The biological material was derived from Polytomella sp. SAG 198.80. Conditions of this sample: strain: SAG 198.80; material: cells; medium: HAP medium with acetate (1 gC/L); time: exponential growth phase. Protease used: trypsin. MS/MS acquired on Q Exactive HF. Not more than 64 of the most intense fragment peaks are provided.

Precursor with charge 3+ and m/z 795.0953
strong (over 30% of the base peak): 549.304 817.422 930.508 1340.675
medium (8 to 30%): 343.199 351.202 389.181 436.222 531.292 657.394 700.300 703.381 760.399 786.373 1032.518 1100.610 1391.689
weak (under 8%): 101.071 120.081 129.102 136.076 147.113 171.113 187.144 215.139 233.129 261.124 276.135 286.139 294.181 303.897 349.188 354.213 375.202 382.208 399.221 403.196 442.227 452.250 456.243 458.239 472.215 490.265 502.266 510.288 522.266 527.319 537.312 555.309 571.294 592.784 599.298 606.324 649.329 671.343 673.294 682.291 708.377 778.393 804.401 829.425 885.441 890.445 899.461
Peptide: IGVGEVIKGWDEGILGGPGISAMK
Reliability: near certain
PTMs: none
Chemical formula: C107H175N27O32S
Monoisotopic mass: 2382.2617 Da
Explained intensity: 61%
Bond coverage: 14 of 23
Protein: peptidylprolyl isomerase (PPAR00522_LOCUS13563, A0A7S0YIP7)
Protein positions: 100-123
Precursor neutral mass: 2382.264 Da
Residues whose order the peaks leave open: I1-G2, V3-E5, I7-E12, A22-M23
Annotation: [(129.102, "y1-H2O+"), (147.113, "y1+"), (171.113, "b2+"), (261.124, "y2-NH3+"), (286.139, "internal VGE"), (349.188, "y3+"), (399.221, "internal GEVI"), (403.196, "internal ISAM"), (436.222, "y4+"), (456.243, "b5+"), (527.319, "a6+"), (531.292, "y5-H2O+"), (549.304, "y5+"), (555.309, "b6+"), (606.324, "y6+"), (703.381, "y7+"), (760.399, "y8+"), (817.422, "y9+"), (930.508, "y10+"), (1100.610, "y12+"), (1340.675, "b13+")]